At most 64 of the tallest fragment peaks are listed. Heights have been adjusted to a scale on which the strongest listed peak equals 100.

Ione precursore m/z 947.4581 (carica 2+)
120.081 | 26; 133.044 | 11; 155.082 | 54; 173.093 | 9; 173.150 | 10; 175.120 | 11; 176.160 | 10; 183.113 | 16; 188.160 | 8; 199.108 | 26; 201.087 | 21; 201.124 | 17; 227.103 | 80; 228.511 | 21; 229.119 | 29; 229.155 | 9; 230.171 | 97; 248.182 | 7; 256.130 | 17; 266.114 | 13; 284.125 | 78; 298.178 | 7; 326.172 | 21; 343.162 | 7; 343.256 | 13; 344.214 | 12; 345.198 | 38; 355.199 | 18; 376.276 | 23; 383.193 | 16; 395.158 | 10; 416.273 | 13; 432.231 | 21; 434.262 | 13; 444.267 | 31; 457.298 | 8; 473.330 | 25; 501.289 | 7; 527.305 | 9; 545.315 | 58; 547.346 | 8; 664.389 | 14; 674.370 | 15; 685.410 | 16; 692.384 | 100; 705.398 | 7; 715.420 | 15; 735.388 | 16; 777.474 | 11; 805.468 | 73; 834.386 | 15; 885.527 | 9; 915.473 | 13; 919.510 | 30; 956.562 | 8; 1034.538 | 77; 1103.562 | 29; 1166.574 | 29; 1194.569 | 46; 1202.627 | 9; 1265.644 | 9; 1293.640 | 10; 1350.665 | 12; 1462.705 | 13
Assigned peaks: b1 +[TMT6plex]-D at 345.198; b2 +V at 444.267; b3 +T at 545.315; b4 +F at 692.384; b5 +L at 805.468; b6 +N at 919.510; b7 +D at 1034.538; b8 +C[Carbamidomethyl] at 1194.569; b9 +V at 1293.640; b10 +G at 1350.665; y2-H2O at 201.087; b3-H2O at 527.305; b4-H2O at 674.370; a2 at 416.273; a4 at 664.389; a5 at 777.474; a8 at 1166.574; a9 at 1265.644; int(GPE-H2O) at 266.114; int(GPE) at 284.125; int(PEV) at 326.172; int(LND) at 343.162; int(VGPE) at 383.193; Imm-F at 120.081; Imm-C(cam) at 133.044; cleaved tag at 230.171
Sequences that fit:
1. [TMT6plex]-DVTFLNDC[Carbamidomethyl]VGPEVEA [near certain]
Molecular formula: C79[13C]4H129N18[15N]O29S; Precursor mass error: -0.7 ppm; Matched intensity: 58%; From protein: Phosphoglycerate kinase (PGK1, P00560); Location: 91-105; Protein's organism: Saccharomyces cerevisiae; Neutral mass: 1892.902 Da; Cleavage: one end was not made by the enzyme

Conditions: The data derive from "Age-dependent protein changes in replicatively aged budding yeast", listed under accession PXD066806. The material is from Saccharomyces cerevisiae. Experimental condition: strain: BY4743 (diploid); material: isolated nuclei. The protein sample was treated with trypsin for digestion. The data come from Q Exactive.